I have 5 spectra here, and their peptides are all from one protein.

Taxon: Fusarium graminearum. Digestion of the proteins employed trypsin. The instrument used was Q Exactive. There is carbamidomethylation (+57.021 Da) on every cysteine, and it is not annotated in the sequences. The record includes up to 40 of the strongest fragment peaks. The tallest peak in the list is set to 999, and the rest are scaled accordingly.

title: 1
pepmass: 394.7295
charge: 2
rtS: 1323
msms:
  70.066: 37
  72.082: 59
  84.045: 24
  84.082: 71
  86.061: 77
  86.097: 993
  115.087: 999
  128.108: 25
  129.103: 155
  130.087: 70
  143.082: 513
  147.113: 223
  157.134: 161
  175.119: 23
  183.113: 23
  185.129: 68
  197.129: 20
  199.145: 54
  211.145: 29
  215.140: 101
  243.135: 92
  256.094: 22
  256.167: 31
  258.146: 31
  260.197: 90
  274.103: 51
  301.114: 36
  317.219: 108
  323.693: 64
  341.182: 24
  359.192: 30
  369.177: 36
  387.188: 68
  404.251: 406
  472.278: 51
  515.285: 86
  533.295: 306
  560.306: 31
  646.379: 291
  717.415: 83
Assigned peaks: 147.113 [y1], 260.197 [y2], 317.219 [y3], 404.251 [y4], 533.295 [y5], 646.379 [y6], 323.693 [y6^2+], 717.415 [y7], 143.082 [b2], 256.167 [b3], 129.103 [y1-18], 130.087 [y1-17], 515.285 [y5-18], 258.146 [y5-18^2+], 115.087 [a2], 157.134 [int AL-28], 185.129 [int AL], 215.140 [int LE-28], 243.135 [int LE], 256.094 [int ESG-18], 274.103 [int ESG], 387.188 [int LESG], 84.045 [immonium E-18], 84.082 [immonium K-17], 86.097 [immonium L/I]
Proposed peptide: AALESGLK
Certainty: very strong

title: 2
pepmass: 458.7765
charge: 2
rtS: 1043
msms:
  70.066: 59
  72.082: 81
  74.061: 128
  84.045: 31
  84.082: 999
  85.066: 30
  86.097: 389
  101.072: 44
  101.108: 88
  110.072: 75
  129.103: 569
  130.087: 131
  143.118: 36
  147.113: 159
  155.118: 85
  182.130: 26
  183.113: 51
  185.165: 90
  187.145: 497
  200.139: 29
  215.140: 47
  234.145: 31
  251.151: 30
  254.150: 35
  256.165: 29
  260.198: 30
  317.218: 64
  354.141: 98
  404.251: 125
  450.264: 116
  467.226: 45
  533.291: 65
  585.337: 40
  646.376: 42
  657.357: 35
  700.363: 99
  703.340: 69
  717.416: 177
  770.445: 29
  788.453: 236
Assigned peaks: 147.113 [y1], 260.198 [y2], 317.218 [y3], 404.251 [y4], 533.291 [y5], 646.376 [y6], 717.416 [y7], 788.453 [y8], 200.139 [b2], 657.357 [b7], 770.445 [b8], 129.103 [y1-18], 130.087 [y1-17], 182.130 [b2-18], 183.113 [b2-17], 254.150 [b3-17], 101.108 [a1], 450.264 [precursor-17^2+], 256.165 [int AAL], 84.045 [immonium E-18], 84.082 [immonium K-17], 86.097 [immonium L/I]
Proposed peptide: KAALESGLK
Certainty: very strong

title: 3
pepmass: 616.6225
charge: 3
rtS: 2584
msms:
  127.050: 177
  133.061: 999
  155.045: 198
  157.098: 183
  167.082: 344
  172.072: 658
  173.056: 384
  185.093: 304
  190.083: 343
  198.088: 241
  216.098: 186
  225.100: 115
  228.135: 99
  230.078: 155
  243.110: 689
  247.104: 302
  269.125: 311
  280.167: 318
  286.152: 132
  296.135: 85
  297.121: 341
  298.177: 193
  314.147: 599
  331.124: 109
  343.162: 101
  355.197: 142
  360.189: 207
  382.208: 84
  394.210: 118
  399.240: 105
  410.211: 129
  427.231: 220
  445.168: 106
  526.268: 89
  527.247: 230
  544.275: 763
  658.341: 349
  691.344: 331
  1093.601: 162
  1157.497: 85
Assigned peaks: 133.061 [y1], 190.083 [y2], 247.104 [y3], 360.189 [y4], 544.275 [y6], 691.344 [y7], 172.072 [b2], 243.110 [b3], 314.147 [b4], 427.231 [b5], 173.056 [y2-17], 230.078 [y3-17], 343.162 [y4-17], 526.268 [y6-18], 527.247 [y6-17], 155.045 [b2-17], 225.100 [b3-18], 296.135 [b4-18], 297.121 [b4-17], 286.152 [a4], 157.098 [int PS-28], 167.082 [int PS-18], 185.093 [int PS], 198.088 [int NT-18], 216.098 [int NT], 228.135 [int IN], 280.167 [int PSL-18], 298.177 [int PSL], 331.124 [int TND], 355.197 [int PSLG], 445.168 [int NTND]
Proposed peptide: GNAAINTNDQSAFPSLGGN
Certainty: very strong

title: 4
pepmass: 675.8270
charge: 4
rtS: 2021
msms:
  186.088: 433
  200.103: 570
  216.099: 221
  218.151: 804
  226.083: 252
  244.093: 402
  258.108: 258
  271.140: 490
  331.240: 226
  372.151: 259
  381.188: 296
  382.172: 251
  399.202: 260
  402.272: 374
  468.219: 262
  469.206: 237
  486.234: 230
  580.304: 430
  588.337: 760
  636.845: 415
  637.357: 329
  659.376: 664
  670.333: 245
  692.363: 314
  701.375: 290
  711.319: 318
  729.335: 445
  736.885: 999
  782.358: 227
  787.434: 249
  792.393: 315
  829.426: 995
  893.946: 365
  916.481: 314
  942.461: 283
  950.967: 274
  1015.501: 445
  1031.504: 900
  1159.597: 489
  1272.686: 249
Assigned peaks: 218.151 [y2], 402.272 [y4], 588.337 [y6], 659.376 [y7], 787.434 [y8], 916.481 [y9], 1031.504 [y10], 1159.597 [y11], 580.304 [y11^2+], 1272.686 [y12], 636.845 [y12^2+], 701.375 [y13^2+], 736.885 [y14^2+], 829.426 [y16^2+], 893.946 [y17^2+], 950.967 [y18^2+], 200.103 [b2], 271.140 [b3], 399.202 [b4], 486.234 [b5], 729.335 [b7], 692.363 [y13-18^2+], 792.393 [y15-17^2+], 942.461 [y18-17^2+], 381.188 [b4-18], 382.172 [b4-17], 468.219 [b5-18], 469.206 [b5-17], 711.319 [b7-18], 782.358 [b8-18], 186.088 [int AN], 216.099 [int QS], 226.083 [int NE-18], 244.093 [int NE], 258.108 [int EQ], 372.151 [int GANE]
Proposed peptide: QAAQSWGANEGQAELKDEQAGEAIAK
Certainty: very strong

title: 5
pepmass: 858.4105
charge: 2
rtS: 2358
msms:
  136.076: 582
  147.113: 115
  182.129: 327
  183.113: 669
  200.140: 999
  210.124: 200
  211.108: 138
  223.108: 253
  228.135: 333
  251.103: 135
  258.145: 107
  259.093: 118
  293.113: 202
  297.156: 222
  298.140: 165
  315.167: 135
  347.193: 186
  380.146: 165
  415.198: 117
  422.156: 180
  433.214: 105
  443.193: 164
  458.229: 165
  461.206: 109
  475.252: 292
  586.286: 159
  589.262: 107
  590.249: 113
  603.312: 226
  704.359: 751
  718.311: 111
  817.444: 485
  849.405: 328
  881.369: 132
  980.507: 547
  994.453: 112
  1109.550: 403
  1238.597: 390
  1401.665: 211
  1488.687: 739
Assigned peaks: 147.113 [y1], 347.193 [y3], 475.252 [y4], 603.312 [y5], 704.359 [y6], 817.444 [y7], 980.507 [y8], 1109.550 [y9], 1238.597 [y10], 1401.665 [y11], 1488.687 [y12], 228.135 [b2], 315.167 [b3], 258.145 [y2-18], 458.229 [y4-17], 586.286 [y5-17], 210.124 [b2-18], 211.108 [b2-17], 297.156 [b3-18], 298.140 [b3-17], 461.206 [b4-17], 589.262 [b5-18], 590.249 [b5-17], 718.311 [b6-18], 881.369 [b7-18], 994.453 [b8-18], 200.140 [a2], 849.405 [precursor-18^2+], 223.108 [int SY-28], 251.103 [int SY], 259.093 [int EE], 293.113 [int YE], 380.146 [int SYE], 422.156 [int YEE], 136.076 [immonium Y]
Proposed peptide: QVSYEEYLTQQAEK
Certainty: very strong

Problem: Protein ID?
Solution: Hyaluronan/mRNA-binding protein domain-containing protein (FUG_LOCUS103866, A0A4E9E6Y0, Gibberella zeae).

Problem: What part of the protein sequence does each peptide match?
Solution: QAAQSWGANEGQAELKDEQAGEAIAK (126-151), QVSYEEYLTQQAEK (176-189), KAALESGLK (190-198), AALESGLK (191-198), GNAAINTNDQSAFPSLGGN (298-316).

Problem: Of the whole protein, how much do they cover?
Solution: 68 of its 316 residues (22%).